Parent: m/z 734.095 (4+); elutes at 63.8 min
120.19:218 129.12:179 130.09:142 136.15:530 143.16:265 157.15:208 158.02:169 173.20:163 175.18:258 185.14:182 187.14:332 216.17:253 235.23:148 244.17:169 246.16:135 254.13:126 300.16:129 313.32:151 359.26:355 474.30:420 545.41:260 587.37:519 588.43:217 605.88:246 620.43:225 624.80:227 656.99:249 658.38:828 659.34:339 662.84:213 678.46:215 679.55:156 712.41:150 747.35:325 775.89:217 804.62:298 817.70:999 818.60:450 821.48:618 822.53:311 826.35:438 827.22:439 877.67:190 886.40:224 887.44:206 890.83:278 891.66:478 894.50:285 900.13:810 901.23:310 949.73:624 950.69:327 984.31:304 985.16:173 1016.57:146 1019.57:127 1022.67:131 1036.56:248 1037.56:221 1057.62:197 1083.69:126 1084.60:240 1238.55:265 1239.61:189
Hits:
1. RPGESDGAC(+57.02)NGHPSAGTFVSQYAIDLAR 99%
PTMs: carbamidomethylation on C9
Elemental formula: C123H189N39O43S
Monoisotopic mass: 2932.3522 Da
Bonds covered: 14 of 27
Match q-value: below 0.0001
Order not shown by the fragments: R1-P2, G3-H12, P13-A15, S20-Q21
Assignments: 658.38 y6; 900.13 b18 2+; 949.73 b19 2+ or y8; 821.48 y7; 136.15 imm Y; 587.37 y5; 826.35 b17 2+; 474.30 y4; 359.26 y3; 659.34 y6 iso1; 747.35 b15 2+; 822.53 y7 iso1; 1238.55 b12; 175.18 y1; 1036.56 y9; 120.19 imm F; 588.43 y5 iso1; 775.89 b16 2+; 157.15 y1-H2O; 1239.61 b12 iso1; 129.12 a1; 246.16 y2; 1019.57 y9-NH3; 254.13 b2

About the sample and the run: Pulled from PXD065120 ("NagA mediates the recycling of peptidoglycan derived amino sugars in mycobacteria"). Organism: Mycolicibacterium smegmatis. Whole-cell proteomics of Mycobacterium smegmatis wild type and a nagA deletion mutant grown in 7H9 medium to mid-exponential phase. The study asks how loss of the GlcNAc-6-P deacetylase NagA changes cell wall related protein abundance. Sample details: material: whole cells; medium: Middlebrook 7H9; time: mid-exponential phase (OD600 0.8); genotype: wild type. Digestion was done with trypsin. Acquired on Orbitrap Fusion. Fragments were measured at unit resolution, so match them within 0.5 m/z.